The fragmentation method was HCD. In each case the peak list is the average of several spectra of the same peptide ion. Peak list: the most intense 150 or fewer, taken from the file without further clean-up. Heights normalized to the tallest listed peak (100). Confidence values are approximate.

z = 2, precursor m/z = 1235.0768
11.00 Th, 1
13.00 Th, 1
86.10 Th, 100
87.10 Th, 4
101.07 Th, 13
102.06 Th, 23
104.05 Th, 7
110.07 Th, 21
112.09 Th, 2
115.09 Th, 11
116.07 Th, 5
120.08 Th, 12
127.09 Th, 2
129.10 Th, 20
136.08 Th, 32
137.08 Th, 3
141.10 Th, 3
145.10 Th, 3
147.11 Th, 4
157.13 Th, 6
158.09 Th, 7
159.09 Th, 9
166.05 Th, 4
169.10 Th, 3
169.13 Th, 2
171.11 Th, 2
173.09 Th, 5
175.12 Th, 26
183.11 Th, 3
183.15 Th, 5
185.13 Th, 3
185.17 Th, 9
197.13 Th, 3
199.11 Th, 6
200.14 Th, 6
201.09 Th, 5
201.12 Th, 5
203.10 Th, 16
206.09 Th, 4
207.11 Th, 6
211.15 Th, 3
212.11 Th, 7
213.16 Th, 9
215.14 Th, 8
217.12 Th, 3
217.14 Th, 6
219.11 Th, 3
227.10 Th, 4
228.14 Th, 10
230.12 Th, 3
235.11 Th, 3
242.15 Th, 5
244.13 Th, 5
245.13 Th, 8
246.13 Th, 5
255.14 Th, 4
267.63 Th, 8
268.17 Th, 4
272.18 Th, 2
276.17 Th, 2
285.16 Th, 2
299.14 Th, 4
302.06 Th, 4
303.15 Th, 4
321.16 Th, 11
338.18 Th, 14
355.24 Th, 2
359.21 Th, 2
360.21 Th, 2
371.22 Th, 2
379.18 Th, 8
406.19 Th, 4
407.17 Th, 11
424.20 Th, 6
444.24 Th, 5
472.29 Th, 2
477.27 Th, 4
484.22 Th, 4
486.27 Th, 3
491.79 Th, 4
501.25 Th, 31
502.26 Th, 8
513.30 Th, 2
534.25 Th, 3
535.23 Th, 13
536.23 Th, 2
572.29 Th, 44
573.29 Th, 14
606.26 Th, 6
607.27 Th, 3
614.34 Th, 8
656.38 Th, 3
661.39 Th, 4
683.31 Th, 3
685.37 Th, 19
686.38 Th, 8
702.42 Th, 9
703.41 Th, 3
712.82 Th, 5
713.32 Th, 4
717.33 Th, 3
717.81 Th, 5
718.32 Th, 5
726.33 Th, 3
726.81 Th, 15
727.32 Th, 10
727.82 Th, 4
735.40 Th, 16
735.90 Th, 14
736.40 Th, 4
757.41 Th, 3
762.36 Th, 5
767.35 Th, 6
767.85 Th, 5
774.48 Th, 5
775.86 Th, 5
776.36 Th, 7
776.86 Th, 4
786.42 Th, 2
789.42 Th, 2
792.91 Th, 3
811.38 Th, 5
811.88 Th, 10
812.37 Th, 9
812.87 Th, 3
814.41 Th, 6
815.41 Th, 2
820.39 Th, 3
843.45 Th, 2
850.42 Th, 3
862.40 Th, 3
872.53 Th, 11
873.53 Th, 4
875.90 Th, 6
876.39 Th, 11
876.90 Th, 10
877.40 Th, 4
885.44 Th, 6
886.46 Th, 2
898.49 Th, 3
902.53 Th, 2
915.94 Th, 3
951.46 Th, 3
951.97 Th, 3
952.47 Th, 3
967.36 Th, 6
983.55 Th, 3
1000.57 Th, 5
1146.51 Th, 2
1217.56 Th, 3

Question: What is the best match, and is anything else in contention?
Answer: QGTHQAM[+15.9949]DDIRESVAELAYYR
Match probability: 99%

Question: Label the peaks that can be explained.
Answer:
  86.10 immonium L/I
  572.29 y(4)
  136.08 immonium Y
  501.25 y(3)
  175.12 y(1)
  102.06 immonium E
  110.07 immonium H
  685.37 y(5)
  735.40 y(12)²⁺
  573.29 y(4) iso1
  338.18 y(2)
  735.90 y(12)²⁺ iso1
  101.07 a(1)
  535.23 b(5)-NH3
  407.17 b(4)-NH3
  321.16 y(2)-NH3
  502.26 y(3) iso1
  686.38 y(5) iso1
  104.05 immonium M
  158.09 a(2)
  814.41 y(6)
  157.13 int LA-CO
  606.26 b(6)-NH3
  424.20 b(4)
  207.11 int AY-CO
  885.44 y(7)
  201.09 int AE
  173.09 int AE-CO
  736.40 y(12)²⁺ iso2
  484.22 y(3)-NH3
  406.19 b(4)-H2O
  87.10 immonium L/I iso1
  486.27 int IRES
  850.42 y(14)²⁺
  235.11 int AY
  185.13 int LA
  792.91 y(13)²⁺
  534.25 b(5)-H2O
  137.08 immonium Y iso1
  607.27 b(6)-NH3 iso1
  536.23 b(5)-NH3 iso1
  171.11 int VA
  815.41 y(6) iso1
  112.09 immonium R-NH3